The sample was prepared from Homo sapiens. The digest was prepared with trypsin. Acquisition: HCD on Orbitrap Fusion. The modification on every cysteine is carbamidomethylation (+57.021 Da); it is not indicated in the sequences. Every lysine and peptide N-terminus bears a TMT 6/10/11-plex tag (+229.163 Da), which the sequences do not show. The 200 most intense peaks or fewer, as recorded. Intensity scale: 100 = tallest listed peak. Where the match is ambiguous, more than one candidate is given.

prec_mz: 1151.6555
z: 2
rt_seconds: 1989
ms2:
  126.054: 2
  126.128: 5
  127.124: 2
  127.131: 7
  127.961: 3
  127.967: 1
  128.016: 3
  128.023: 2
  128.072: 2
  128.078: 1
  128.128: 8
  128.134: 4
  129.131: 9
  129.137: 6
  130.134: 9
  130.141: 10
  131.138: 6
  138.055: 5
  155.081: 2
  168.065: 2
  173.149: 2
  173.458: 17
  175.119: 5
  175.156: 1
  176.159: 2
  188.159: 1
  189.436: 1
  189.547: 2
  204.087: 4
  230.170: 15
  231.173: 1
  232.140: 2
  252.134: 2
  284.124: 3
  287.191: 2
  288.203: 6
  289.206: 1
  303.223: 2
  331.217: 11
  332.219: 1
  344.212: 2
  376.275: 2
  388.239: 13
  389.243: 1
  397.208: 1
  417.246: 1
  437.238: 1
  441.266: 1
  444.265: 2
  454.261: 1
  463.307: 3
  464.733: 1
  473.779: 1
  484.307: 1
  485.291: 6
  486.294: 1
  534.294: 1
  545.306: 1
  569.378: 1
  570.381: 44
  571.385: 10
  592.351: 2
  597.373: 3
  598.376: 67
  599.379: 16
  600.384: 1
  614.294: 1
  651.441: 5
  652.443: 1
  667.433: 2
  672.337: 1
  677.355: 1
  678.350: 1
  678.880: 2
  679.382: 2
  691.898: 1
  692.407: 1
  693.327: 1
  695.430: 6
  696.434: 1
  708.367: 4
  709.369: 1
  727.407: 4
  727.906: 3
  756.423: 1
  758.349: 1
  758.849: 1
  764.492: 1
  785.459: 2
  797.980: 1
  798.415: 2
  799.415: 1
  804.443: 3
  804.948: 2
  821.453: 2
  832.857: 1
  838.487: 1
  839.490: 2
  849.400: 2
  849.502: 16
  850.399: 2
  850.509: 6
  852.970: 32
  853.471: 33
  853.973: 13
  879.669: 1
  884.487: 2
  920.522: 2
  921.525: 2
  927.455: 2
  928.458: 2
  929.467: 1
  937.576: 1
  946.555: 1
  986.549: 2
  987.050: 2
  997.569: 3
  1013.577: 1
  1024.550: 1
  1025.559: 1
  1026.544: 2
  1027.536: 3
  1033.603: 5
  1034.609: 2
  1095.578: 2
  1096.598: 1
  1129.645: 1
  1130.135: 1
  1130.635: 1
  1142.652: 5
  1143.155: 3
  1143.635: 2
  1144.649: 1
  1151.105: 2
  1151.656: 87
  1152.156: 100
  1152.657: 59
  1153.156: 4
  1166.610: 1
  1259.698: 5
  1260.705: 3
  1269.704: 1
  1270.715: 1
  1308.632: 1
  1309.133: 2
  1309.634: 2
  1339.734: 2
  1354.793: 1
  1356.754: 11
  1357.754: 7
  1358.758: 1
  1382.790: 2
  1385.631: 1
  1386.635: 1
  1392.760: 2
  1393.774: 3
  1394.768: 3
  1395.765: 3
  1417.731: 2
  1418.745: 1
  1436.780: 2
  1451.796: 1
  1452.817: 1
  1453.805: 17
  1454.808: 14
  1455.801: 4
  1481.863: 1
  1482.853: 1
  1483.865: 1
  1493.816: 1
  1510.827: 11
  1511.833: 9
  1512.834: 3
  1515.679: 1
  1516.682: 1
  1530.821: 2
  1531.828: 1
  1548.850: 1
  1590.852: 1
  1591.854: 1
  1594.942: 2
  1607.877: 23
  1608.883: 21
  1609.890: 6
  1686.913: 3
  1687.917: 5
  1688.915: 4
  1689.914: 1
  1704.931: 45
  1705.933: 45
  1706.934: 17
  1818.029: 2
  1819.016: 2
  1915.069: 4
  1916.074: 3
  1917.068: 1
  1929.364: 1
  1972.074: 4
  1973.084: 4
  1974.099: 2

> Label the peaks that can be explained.
  126.128 reporter ion
  127.124 reporter ion
  127.131 reporter ion
  128.128 reporter ion
  128.134 reporter ion
  129.131 reporter ion
  129.137 reporter ion
  130.134 reporter ion
  130.141 reporter ion
  131.138 reporter ion
  155.081 internal-GP
  175.119 y1
  230.170 whole tag
  231.173 whole tag isotope
  252.134 internal-PPG
  288.203 y2
  289.206 y2 isotope
  303.223 a1
  331.217 b1
  332.219 b1 isotope
  388.239 b2
  389.243 b2 isotope
  417.246 y3
  437.238 internal-PPEI
  485.291 b3
  486.294 b3 isotope
  534.294 internal-PPPEI
  545.306 y4
  570.381 a4
  571.385 a4 isotope
  598.376 b4
  599.379 b4 isotope
  600.384 b4 2nd isotope
  667.433 a5
  678.880 y11^2+
  679.382 y11^2+ isotope
  695.430 b5
  696.434 b5 isotope
  708.367 y5
  709.369 y5 isotope
  727.407 y12^2+
  727.906 y12^2+ isotope
  804.443 y14^2+
  804.948 y14^2+ isotope
  821.453 y6
  849.502 b7
  850.509 b7 isotope
  852.970 y15^2+
  853.471 y15^2+ isotope
  853.973 y15^2+ 2nd isotope
  920.522 y7
  921.525 y7 isotope
  946.555 b8
  986.549 y18^2+
  987.050 y18^2+ isotope
  1033.603 y8
  1034.609 y8 isotope
  1142.652 precursor-H2O^2+
  1143.155 precursor-H2O^2+ isotope
  1151.656 precursor^2+
  1152.156 precursor^2+ isotope
  1152.657 precursor^2+ 2nd isotope
  1153.156 precursor^2+ 3rd isotope
  1259.698 y10
  1260.705 y10 isotope
  1269.704 b11
  1270.715 b11 isotope
  1339.734 y11-NH3
  1354.793 a12
  1356.754 y11
  1357.754 y11 isotope
  1358.758 y11 2nd isotope
  1382.790 b12
  1436.780 y12-NH3
  1453.805 y12
  1454.808 y12 isotope
  1455.801 y12 2nd isotope
  1481.863 b13
  1510.827 y13
  1511.833 y13 isotope
  1512.834 y13 2nd isotope
  1590.852 y14-NH3
  1591.854 y14-NH3 isotope
  1594.942 b14
  1607.877 y14
  1608.883 y14 isotope
  1609.890 y14 2nd isotope
  1686.913 y15-H2O
  1687.917 y15-NH3
  1688.915 y15-NH3 isotope
  1689.914 y15-NH3 2nd isotope
  1704.931 y15
  1705.933 y15 isotope
  1706.934 y15 2nd isotope
  1818.029 y16
  1915.069 y17
  1916.074 y17 isotope
  1917.068 y17 2nd isotope
  1972.074 y18
  1973.084 y18 isotope
  1974.099 y18 2nd isotope

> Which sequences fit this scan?
1) TGPLPPGPPPEIVIYQELR: 0.99
Probable co-eluting peptide: SHCIAEVENDEM[+15.9949]PADLPSLAADFVESK, charge 3, m/z 1150.23; its peaks: y1 376.275, b2 454.261, y2 463.307, y3 592.351, b3 614.294, b5 798.415, y5 838.487, b6 927.455, y7 1024.550, y11 1392.760